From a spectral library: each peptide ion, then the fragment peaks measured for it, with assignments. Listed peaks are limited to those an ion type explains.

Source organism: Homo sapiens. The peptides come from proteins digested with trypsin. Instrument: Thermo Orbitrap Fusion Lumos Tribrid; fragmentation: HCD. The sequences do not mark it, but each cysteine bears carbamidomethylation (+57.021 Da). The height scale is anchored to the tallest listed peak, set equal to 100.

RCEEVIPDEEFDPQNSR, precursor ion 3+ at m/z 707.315
[120.080]=10 (Imm-F)
[133.043]=32 (Imm-C(cam))
[175.119]=6 (y1)
[301.153]=5 (y5^2+)
[342.129]=15 (PDE internal)
[385.183]=6 (b6-H2O^2+)
[471.171]=10 (PDEE internal)
[575.223]=27 (b4)
[584.275]=7 (y5-NH3)
[601.304]=100 (y5)
[646.296]=8 (a5)
[674.291]=42 (b5)
[716.322]=12 (y6)
[759.380]=44 (a6)
[769.364]=25 (b6-H2O)
[787.376]=54 (b6)
[863.396]=7 (y7)
[992.449]=7 (y8)
[999.441]=7 (b8)
[1236.518]=6 (y10)
[1333.574]=8 (y11)
Probability correct: 99%

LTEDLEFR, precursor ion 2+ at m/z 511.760
[84.044]=6 (Imm-E-H2O)
[86.096]=100 (Imm-L/I)
[88.039]=2 (Imm-D)
[102.055]=6 (Imm-E)
[120.081]=9 (Imm-F)
[158.092]=7 (y1-NH3)
[175.119]=23 (y1)
[187.144]=33 (a2)
[197.128]=12 (b2-H2O)
[201.123]=4 (DL-CO internal)
[203.102]=10 (TE-CO internal)
[213.087]=4 (TE-H2O internal)
[215.139]=14 (b2)
[227.067]=2 (ED-H2O internal)
[229.118]=2 (DL internal)
[231.097]=6 (TE internal)
[243.133]=3 (LE internal)
[245.076]=4 (ED internal)
[305.161]=11 (y2-NH3)
[322.187]=38 (y2)
[326.171]=3 (b3-H2O)
[340.149]=2 (EDL-H2O internal)
[346.124]=8 (TED internal)
[358.160]=5 (EDL internal)
[433.220]=2 (y3-H2O)
[451.229]=11 (y3)
[459.208]=3 (b4)
[487.201]=2 (EDLE internal)
[564.312]=36 (y4)
[662.320]=2 (y5-NH3)
[679.339]=27 (y5)
[790.371]=6 (y6-H2O)
[808.382]=27 (y6)
[909.429]=15 (y7)
Probability correct: 99%